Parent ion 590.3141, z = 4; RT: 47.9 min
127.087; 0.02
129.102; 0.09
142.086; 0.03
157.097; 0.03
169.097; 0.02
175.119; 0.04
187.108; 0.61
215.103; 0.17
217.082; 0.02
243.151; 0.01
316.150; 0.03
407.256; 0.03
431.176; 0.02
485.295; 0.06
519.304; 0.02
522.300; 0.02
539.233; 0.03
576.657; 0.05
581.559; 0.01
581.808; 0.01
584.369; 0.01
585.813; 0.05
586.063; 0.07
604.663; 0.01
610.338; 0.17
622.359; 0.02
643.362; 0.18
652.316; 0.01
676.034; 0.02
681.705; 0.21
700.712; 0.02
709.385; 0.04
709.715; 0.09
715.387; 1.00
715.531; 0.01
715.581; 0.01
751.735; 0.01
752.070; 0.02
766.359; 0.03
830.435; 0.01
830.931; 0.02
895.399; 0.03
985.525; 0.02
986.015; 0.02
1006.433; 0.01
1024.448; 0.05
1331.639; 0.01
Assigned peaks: 129.10 internal GV-CO | 157.10 internal GV | 175.12 y(1) | 187.11 a(2) | 215.10 b(2) | 217.08 internal TD | 243.15 y(4)++ | 316.15 b(3) | 407.26 y(7)++ | 431.18 b(4) | 485.30 y(4) | 519.30 y(14)+++ | 522.30 y(9)++ | 576.66 y(16)+++ | 585.81 prec-H2O++++ | 586.06 prec-NH3++++ | 610.34 y(17)+++ | 622.36 y(11)++ | 643.36 y(18)+++ | 681.71 y(19)+++ | 715.39 y(20)+++ | 986.02 b(19)++
Likeliest peptide: DVTDVTGDRGVTVTETKVPGRR
Est. probability: 99%
Cleavages seen: 12 of 21; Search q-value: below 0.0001; Measured neutral mass: 2357.227 Da

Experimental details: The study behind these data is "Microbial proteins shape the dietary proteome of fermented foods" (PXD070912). The sample: material: tempeh; extract: SDS lysate, S-Trap tryptic peptides. The peptides result from digestion with trypsin. Which instrument and fragmentation? Orbitrap Exploris 480 and HCD.